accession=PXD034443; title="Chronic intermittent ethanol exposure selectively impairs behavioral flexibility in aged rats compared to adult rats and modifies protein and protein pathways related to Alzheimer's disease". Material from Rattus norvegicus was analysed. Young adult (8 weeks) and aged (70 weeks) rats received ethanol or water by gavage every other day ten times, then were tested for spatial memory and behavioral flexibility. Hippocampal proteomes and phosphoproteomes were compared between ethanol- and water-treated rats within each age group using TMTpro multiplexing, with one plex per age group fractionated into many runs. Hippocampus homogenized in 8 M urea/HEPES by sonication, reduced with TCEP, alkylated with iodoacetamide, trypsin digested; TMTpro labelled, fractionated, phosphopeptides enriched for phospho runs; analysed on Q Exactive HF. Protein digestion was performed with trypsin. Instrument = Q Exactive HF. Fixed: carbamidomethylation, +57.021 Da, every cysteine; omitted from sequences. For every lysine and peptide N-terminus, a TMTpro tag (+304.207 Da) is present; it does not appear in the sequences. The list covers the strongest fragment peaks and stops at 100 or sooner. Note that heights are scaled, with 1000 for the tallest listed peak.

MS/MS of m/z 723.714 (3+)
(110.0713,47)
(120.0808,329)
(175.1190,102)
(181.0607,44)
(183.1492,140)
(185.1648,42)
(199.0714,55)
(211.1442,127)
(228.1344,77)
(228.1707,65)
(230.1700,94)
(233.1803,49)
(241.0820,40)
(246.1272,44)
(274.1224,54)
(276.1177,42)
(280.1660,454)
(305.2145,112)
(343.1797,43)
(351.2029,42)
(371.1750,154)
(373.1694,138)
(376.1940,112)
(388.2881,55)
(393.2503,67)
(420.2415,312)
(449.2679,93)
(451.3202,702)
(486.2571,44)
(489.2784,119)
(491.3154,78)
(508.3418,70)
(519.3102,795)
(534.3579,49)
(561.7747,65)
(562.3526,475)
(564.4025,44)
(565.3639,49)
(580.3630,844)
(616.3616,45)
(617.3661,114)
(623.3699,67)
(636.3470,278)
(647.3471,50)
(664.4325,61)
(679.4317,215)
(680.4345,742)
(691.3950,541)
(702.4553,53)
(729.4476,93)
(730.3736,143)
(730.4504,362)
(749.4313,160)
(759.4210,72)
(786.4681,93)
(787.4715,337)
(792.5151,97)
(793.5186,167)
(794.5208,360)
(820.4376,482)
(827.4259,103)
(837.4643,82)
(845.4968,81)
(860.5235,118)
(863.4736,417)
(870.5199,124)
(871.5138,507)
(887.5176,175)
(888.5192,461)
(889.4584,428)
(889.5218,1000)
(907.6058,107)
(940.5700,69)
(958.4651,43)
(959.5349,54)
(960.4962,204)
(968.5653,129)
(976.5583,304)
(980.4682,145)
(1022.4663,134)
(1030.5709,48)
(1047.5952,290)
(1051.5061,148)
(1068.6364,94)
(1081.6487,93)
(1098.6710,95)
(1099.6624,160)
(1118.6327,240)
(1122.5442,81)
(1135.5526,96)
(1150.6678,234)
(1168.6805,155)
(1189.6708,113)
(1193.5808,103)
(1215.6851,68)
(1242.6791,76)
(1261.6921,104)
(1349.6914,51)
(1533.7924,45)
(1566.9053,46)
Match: SGLEECAAALNLFLSNR
Confidence: 0.99
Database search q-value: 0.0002
Protein's organism: Rattus norvegicus
Order taken from the database: S1-G2, S15-N16
Annotation:
F immonium	120.0808
y_1	175.1190
tag ion	305.2145
y_3	376.1940
b_2	449.2679
y_4	489.2784
a_3	534.3579
b_3	562.3526
y_5	636.3470
b_4	691.3950
y_6	749.4313
b_5	820.4376
y_7	863.4736
y_8-NH3	959.5349
y_8	976.5583
b_6	980.4682
y_9-NH3	1030.5709
y_9	1047.5952
b_7	1051.5061
y_10	1118.6327
b_8	1122.5442
y_11	1189.6708
b_9	1193.5808
y_12	1349.6914
b_12	1533.7924